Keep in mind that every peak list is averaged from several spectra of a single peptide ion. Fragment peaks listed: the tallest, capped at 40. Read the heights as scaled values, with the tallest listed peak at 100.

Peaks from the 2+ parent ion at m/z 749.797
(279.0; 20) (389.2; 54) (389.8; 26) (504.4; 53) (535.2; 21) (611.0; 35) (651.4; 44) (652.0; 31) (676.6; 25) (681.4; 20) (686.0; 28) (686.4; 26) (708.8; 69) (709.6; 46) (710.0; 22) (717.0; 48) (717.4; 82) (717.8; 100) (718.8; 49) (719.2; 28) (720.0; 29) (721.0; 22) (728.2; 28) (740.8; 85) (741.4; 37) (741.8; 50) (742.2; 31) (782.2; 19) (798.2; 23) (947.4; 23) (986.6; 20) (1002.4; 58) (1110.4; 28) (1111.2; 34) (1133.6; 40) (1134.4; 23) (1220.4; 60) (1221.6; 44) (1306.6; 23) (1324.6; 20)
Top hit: M[Oxidation]MSMGM[Oxidation]M[Oxidation]FDTIR
Assignment confidence: uncertain, 50%
Competing matches: MM[Oxidation]SMGM[Oxidation]M[Oxidation]FDTIR - outside chance, 25%; M[Oxidation]MSM[Oxidation]GM[Oxidation]MFDTIR - outside chance, 10%
Fragment annotation, taking the likeliest candidate: y3 389.2, y4 504.4, y5 651.4, y6 798.2, y8 1002.4, y9 1133.6, y10 1220.4, y10++ 611.0, y11++ 676.6, b2 279.0, b9 1110.4, b11 1324.6, b11-H2O 1306.6, precursor-H2O++ 740.8, y9 isotope 1134.4, y10 isotope 1221.6

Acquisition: Material from Danio rerio was analysed. Dissociation method: CID. The fragment scans are low resolution (about ±0.5 m/z).